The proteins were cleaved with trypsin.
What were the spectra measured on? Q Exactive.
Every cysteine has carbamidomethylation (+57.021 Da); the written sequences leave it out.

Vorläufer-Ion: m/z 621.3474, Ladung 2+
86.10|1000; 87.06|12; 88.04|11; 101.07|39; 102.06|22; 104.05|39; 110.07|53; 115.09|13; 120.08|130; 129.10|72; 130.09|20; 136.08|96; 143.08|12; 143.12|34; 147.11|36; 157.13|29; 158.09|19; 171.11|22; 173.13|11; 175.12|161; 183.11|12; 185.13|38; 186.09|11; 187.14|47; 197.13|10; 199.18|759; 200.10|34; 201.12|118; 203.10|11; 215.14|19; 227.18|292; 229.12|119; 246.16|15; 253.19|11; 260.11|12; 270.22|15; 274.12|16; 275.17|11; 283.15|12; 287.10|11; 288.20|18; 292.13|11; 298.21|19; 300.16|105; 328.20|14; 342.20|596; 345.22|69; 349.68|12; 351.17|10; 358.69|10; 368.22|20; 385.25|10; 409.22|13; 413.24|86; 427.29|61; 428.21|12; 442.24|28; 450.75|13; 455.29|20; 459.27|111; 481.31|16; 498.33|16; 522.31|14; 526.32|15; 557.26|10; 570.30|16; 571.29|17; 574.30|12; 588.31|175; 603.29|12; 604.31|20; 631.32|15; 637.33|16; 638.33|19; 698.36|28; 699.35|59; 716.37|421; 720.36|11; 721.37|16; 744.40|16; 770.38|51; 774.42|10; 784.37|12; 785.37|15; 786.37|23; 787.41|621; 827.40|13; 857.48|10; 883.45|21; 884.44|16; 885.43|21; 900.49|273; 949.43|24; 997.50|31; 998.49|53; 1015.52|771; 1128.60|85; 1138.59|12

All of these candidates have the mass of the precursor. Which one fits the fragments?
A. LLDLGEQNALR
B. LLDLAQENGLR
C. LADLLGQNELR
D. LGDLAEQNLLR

B, namely LLDLAQENGLR. Match counts for b and y ions: 11 for A, 16 for B, 9 for C and 4 for D.

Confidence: 99%
Peak annotations: 175.12 = y1+ | 288.20 = y2+ | 345.22 = y3+ | 459.27 = y4+ | 588.31 = y5+ | 716.37 = y6+ | 358.69 = y6++ | 787.41 = y7+ | 900.49 = y8+ | 450.75 = y8++ | 1015.52 = y9+ | 1128.60 = y10+ | 227.18 = b2+ | 342.20 = b3+ | 455.29 = b4+ | 526.32 = b5+ | 158.09 = y1-NH3+ | 328.20 = y3-NH3+ | 442.24 = y4-NH3+ | 570.30 = y5-H2O+ | 571.29 = y5-NH3+ | 698.36 = y6-H2O+ | 699.35 = y6-NH3+ | 349.68 = y6-H2O++ | 770.38 = y7-NH3+ | 997.50 = y9-H2O+ | 998.49 = y9-NH3+ | 199.18 = a2+ | 427.29 = a4+ | 498.33 = a5+ | 143.12 = internal GL-CO | 157.13 = internal LA-CO | 171.11 = internal GL | 185.13 = internal LA | 200.10 = internal AQ | 201.12 = internal LD-CO | 229.12 = internal LD | 300.16 = internal DLA | 413.24 = internal LDLA | 428.21 = internal DLAQ | 86.10 = Imm-L/I | 87.06 = Imm-N | 88.04 = Imm-D | 101.07 = Imm-Q | 102.06 = Imm-E